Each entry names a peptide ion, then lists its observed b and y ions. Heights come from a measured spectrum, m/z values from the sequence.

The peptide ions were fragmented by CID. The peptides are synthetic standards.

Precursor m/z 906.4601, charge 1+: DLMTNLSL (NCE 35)
360.159	1	b3
446.261	2	y4
461.206	1	b4
547.309	6	y5
575.249	19	b5
678.349	4	y6
688.333	100	b6
775.365	66	b7
791.433	6	y7

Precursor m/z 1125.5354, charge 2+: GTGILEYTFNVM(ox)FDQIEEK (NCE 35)
405.198	11	y3
442.266	3	b5
518.282	14	y4
571.309	6	b6
646.341	16	y5
734.372	9	b7
761.368	30	y6
835.420	11	b8
840.385	2	y13^2
904.906	4	y14^2
908.436	40	y7
961.448	12	y15^2
982.488	11	b9
1046.501	8	y17^2
1055.471	100	y8
1096.531	11	b10
1154.540	40	y9
1195.599	27	b11
1268.583	76	y10
1342.635	10	b12
1415.651	69	y11
1489.703	10	b13
1516.699	74	y12
1604.730	12	b14
1679.762	51	y13
1732.789	10	b15
1808.805	21	y14
1845.873	13	b16
1921.889	7	y15
1974.915	7	b17

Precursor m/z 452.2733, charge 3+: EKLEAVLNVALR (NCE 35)
175.119	5	y1
186.118	3	b3^2
229.658	5	y4^2
286.679	20	y5^2
288.203	23	y2
335.692	9	b6^2
343.221	36	y6^2
359.240	100	y3
392.756	34	y7^2
428.274	84	y8^2
458.309	21	y4
498.790	37	b9^2
534.308	7	b10^2
549.338	2	y10^2
571.309	45	b5
572.352	66	y5
590.850	13	b11^2
670.377	24	b6
685.436	12	y6
783.461	9	b7
784.504	5	y7
897.504	8	b8

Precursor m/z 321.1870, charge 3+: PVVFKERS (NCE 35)
106.050	3	y1
197.128	15	b2
260.148	5	y4^2
262.151	6	y2
286.184	16	b5^2
296.197	17	b3
333.682	10	y5^2
383.216	100	y6^2
391.194	41	y3
428.756	5	b7^2
432.751	61	y7^2
443.265	9	b4
519.289	9	y4
666.357	2	y5

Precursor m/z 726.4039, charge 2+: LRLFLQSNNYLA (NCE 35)
270.192	3	b2
366.202	1	y3
383.277	3	b3
480.245	2	y4
486.785	2	b8^2
530.345	11	b4
543.806	7	b9^2
594.288	8	y5
625.338	100	b10^2
643.429	58	b5
669.862	5	y11^2
681.320	74	y6
771.488	22	b6
809.379	7	y7
858.520	6	b7
922.463	6	y8
972.562	5	b8
1069.531	2	y9
1086.605	9	b9
1182.615	4	y10
1249.669	17	b10

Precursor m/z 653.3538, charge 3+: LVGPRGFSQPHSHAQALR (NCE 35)
213.160	2	b2
244.153	4	y4^2
348.201	6	y6^2
359.240	4	y3
364.216	4	b7^2
391.717	8	y7^2
407.732	4	b8^2
460.246	12	y8^2
471.761	6	b9^2
487.299	14	y4
508.773	38	y9^2
520.288	8	b10^2
523.335	6	b5
558.336	42	y5
572.802	8	y10^2
580.357	10	b6
588.817	54	b11^2
616.318	14	y11^2
632.333	100	b12^2
689.852	8	y12^2
695.395	52	y6
700.863	10	b13^2
718.363	4	y13^2
727.425	12	b7
736.381	22	b14^2
782.427	74	y7
796.414	8	y14^2
800.411	16	b15^2
814.457	8	b8
835.929	36	b16^2
844.940	6	y15^2
873.451	26	y16^2
892.471	40	b17^2
919.486	14	y8
922.985	8	y17^2
942.516	74	b9
1016.538	10	y9
1176.627	8	b11

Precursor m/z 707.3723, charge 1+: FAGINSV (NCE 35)
219.113	10	b2
276.134	23	b3
319.161	32	y3
389.218	44	b4
432.245	9	y4
489.267	33	y5
503.261	100	b5
560.304	7	y6
590.293	100	b6

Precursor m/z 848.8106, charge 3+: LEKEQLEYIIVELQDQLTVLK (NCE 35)
243.134	3	b2
260.197	10	y2
314.669	3	b5^2
359.265	22	y3
371.229	4	b3
460.313	32	y4
472.774	4	y8^2
500.271	7	b4
517.264	6	b8^2
529.316	8	y9^2
573.397	28	y5
593.838	6	y10^2
628.330	8	b5
630.348	16	b10^2
643.372	8	y11^2
679.882	23	b11^2
699.914	20	y12^2
701.456	14	y6
741.414	18	b6
744.403	49	b12^2
756.456	16	y13^2
800.945	21	b13^2
816.483	100	y7
837.987	4	y14^2
864.975	8	b14^2
870.457	15	b7
902.509	5	y15^2
922.488	16	b15^2
944.541	44	y8
959.051	5	y16^2
986.517	26	b16^2
1023.080	9	y17^2
1033.520	11	b8
1043.059	62	b17^2
1057.625	40	y9
1087.601	12	y18^2
1093.583	60	b18^2
1143.117	72	b19^2
1146.604	14	b9
1151.649	20	y19^2
1186.668	27	y10
1199.659	87	b20^2
1216.170	6	y20^2
1259.688	8	b10
1285.736	10	y11
1358.757	7	b11
1487.799	5	b12
1511.904	2	y13

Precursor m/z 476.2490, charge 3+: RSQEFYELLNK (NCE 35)
147.113	4	y1
187.624	25	y3^2
244.140	15	b2
251.124	9	b4^2
261.156	34	y2
308.687	6	y5^2
324.659	51	b5^2
372.199	13	b3
374.240	61	y3
390.219	39	y6^2
406.190	76	b6^2
463.753	15	y7^2
470.712	4	b7^2
487.324	46	y4
501.242	100	b4
527.254	47	b8^2
528.274	36	y8^2
583.796	30	b9^2
592.303	2	y9^2
616.366	87	y5
635.819	1	y10^2
640.817	21	b10^2
648.310	87	b5
779.430	79	y6
811.373	16	b6
926.498	3	y7
940.416	15	b7
1053.500	4	b8

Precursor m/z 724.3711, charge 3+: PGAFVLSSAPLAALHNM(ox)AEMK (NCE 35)
226.119	8	b3
278.153	4	y2
373.187	21	b4
407.196	3	y3
438.689	7	y7^2
472.255	23	b5
478.233	3	y4
495.231	4	y8^2
530.749	2	y9^2
566.268	2	y10^2
585.340	19	b6
622.810	3	y11^2
625.268	8	y5
671.336	17	y12^2
672.372	17	b7
706.855	47	y13^2
716.901	4	b15^2
739.311	6	y6
750.371	22	y14^2
759.404	4	b8
773.922	2	b16^2
793.887	65	y15^2
830.441	5	b9
847.440	2	b17^2
850.429	100	y16^2
876.370	10	y7
882.959	2	b18^2
899.963	48	y17^2
927.493	4	b10
947.480	18	b19^2
973.497	28	y18^2
989.454	6	y8
1009.016	4	y19^2
1013.000	3	b20^2
1037.527	15	y20^2
1040.578	1	b11
1060.491	3	y9
1131.529	2	y10
1182.652	2	b13
1341.665	2	y12

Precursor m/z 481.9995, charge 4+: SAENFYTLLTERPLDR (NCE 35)
159.076	25	b2
333.858	17	y8^3
371.552	8	y9^3
393.217	17	y6^2
402.162	8	b4
405.235	25	y10^3
443.741	58	y7^2
459.589	8	y11^3
500.283	92	y4
549.230	92	b5
556.825	58	y9^2
589.641	33	y14^3
607.349	100	y10^2
688.880	8	y11^2
712.294	17	b6
713.354	8	b12^2
813.341	17	b7

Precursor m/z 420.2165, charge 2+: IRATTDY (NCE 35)
182.081	51	y1
270.192	8	b2
297.108	18	y2
329.680	12	b6^2
341.230	1	b3
398.156	9	y3
442.277	9	b4
499.203	2	y4
543.325	21	b5
570.241	7	y5
658.352	100	b6
726.342	1	y6

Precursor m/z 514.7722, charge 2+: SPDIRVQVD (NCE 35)
185.092	4	b2
233.113	15	y2
300.119	9	b3
361.172	2	y3
398.719	20	b7^2
413.203	7	b4
422.730	3	y7^2
448.253	100	b8^2
460.240	4	y4
471.256	27	y8^2
569.304	11	b5
616.341	18	y5
668.373	15	b6
729.425	9	y6
796.431	45	b7
844.452	18	y7
895.500	5	b8

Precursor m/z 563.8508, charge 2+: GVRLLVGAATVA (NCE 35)
189.123	9	y2
290.171	9	y3
313.198	5	b3
361.208	14	y4
419.269	9	b9^2
426.282	5	b4
432.245	14	y5
469.793	64	b10^2
485.806	14	y10^2
489.267	45	y6
519.327	100	b11^2
535.340	18	y11^2
539.366	23	b5
588.335	9	y7
638.435	32	b6
695.456	9	b7
701.419	9	y8
766.493	32	b8
814.503	5	y9
837.531	27	b9
938.578	36	b10